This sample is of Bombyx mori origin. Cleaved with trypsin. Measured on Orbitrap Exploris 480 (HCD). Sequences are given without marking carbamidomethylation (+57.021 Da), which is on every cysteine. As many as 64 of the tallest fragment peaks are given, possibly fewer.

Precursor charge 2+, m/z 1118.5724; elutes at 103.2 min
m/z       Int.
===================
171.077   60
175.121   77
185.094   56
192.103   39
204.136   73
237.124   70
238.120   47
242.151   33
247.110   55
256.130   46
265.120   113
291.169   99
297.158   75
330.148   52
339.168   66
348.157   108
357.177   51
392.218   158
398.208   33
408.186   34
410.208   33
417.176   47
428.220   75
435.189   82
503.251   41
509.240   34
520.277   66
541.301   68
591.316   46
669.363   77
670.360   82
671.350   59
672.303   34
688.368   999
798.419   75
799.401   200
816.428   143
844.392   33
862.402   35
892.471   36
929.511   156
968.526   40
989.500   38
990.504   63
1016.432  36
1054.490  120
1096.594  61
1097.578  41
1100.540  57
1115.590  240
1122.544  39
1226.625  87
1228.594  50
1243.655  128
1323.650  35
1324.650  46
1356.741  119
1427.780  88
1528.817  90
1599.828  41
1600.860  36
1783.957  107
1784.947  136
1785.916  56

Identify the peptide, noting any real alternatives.
* YTTSPSATALQWLQPAQTSGK	very high

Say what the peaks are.
204.136 is y2; 291.169 is y3; 392.218 is y4; 520.277 is y5; 591.316 is y6; 688.368 is y7; 816.428 is y8; 929.511 is y9; 1115.590 is y10; 1243.655 is y11; 1356.741 is y12; 1427.780 is y13; 1528.817 is y14; 1783.957 is y17; 892.471 is y17^2; 265.120 is b2; 503.251 is y5-NH3; 670.360 is y7-H2O; 671.350 is y7-NH3; 798.419 is y8-H2O; 799.401 is y8-NH3; 1097.578 is y10-H2O; 1226.625 is y11-NH3; 247.110 is b2-H2O; 348.157 is b3-H2O; 435.189 is b4-H2O; 862.402 is b9-H2O; 237.124 is a2; 185.094 is int(SP); 238.120 is int(PSA-H2O); 242.151 is int(LQ); 256.130 is int(PSA); 297.158 is int(QPA); 357.177 is int(PSAT); 398.208 is int(PAQT); 428.220 is int(PSATA); 541.301 is int(PSATAL); 1784.947 is y17 13C

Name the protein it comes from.
Peptidase M1 leukotriene A4 hydrolase/aminopeptidase C-terminal domain-containing protein (732953, A0A8R2DLU4), residues 240 to 260.

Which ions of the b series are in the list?
b2.

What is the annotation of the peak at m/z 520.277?
Peak at m/z 520.277, assigned y5: the last 5 residues (QTSGK), charge 1+.